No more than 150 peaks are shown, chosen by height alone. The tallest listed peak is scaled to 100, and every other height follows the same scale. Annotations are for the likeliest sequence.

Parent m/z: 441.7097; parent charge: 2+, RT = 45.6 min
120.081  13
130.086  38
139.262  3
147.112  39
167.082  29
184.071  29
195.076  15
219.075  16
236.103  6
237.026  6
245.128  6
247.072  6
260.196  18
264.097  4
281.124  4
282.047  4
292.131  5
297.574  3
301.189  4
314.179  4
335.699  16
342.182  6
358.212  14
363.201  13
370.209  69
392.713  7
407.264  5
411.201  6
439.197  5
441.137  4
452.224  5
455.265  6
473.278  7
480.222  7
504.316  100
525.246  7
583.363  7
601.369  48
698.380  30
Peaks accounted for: 147.112: y1 +K | 260.196: y2 +L | 407.264: y3 +F | 504.316: y4 +P | 601.369: y5 +P | 301.189: y5(2+) | 282.047: b2 +NS(+79.97) | 130.086: y1-NH3 | 335.699: y6-H3PO4(2+) | 184.071: b2-H3PO4 | 281.124: b3-H3PO4 | 525.246: b5-H3PO4 | 245.128: internal-PF | 342.182: internal-PPF | 358.212: internal-PFL | 455.265: internal-PPFL | 120.081: imm(F)
Assignment: NS(+79.97)PPFLK - very high
PTMs: phosphorylation on S2
Precursor error: +0.0 ppm
Intensity explained: 58%
Cleavages seen: 5 of 6
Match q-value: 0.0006
Species: Homo sapiens
Observed mass: 881.405 Da
Order taken from the database: N1-S2

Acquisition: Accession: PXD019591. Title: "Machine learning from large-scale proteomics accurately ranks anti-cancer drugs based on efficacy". Sample origin: Homo sapiens. Proteomic and phosphoproteomic profiling of a panel of AML, esophageal and hepatocellular carcinoma cell lines, each grown in three independent cultures, to train a machine learning model that ranks anti-cancer drugs by efficacy. Runs are basal profiles without drug treatment. Sample conditions: material: cancer cell line. Protein digestion was performed with trypsin. Tandem mass spectra were obtained on Q Exactive Plus.